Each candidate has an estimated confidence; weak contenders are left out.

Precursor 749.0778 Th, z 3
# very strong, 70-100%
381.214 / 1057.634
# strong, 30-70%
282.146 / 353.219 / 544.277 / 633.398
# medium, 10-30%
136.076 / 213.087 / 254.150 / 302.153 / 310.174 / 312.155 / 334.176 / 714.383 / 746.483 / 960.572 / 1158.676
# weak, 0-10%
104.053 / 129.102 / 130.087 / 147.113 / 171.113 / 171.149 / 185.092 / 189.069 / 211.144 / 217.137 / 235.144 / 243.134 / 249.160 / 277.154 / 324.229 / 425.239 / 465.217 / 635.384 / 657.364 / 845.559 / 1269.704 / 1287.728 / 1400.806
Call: (-17.03)-QAVVYLGMIETPDVLPLLYK
Match probability: 99%
Formula: C107H169N21O29S; Precursor error: -0.0 ppm; Source protein: Uncharacterized protein YpgR (ypgR, P54169); Position in protein: 254-273; Taxon: Bacillus subtilis; Neutral mass: 2244.212 Da; Residues the ladder does not order: Q1-V3, P16-L18
Fragment assignments: 147.113 = y(1) +K; 310.174 = y(2) +Y; 633.398 = y(5) +PLL; 746.483 = y(6) +L; 845.559 = y(7) +V; 960.572 = y(8) +D; 1057.634 = y(9) +P; 1158.676 = y(10) +T; 1287.728 = y(11) +E; 1400.806 = y(12) +I; 282.146 = b(3) +(-17.03)-QAV; 381.214 = b(4) +V; 544.277 = b(5) +Y; 657.364 = b(6) +L; 714.383 = b(7) +G; 129.102 = y(1)-H2O; 130.087 = y(1)-NH3; 1269.704 = y(11)-H2O; 254.150 = a(3); 353.219 = a(4); 171.113 = internal-AV; 185.092 = internal-PD-CO; 189.069 = internal-GM; 211.144 = internal-LP; 213.087 = internal-PD; 243.134 = internal-IE; 249.160 = internal-YL-CO; 277.154 = internal-YL; 302.153 = internal-LGM; 312.155 = internal-PDV; 324.229 = internal-LPL; 334.176 = internal-YLG; 425.239 = internal-PDVL; 465.217 = internal-YLGM; 104.053 = Imm-M; 136.076 = Imm-Y

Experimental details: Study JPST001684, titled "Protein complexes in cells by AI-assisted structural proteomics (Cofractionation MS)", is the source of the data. This one is from Bacillus subtilis subsp. subtilis str. 168. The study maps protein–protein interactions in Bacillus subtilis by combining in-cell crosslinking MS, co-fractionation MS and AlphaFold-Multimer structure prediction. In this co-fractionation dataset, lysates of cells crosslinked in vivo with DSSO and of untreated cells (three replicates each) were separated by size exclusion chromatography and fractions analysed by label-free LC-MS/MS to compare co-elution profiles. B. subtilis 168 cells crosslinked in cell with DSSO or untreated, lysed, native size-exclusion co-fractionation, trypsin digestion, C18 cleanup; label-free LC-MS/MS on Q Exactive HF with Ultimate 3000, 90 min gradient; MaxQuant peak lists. Conditions of this sample: strain: 168. Peptides were produced with trypsin as the protease.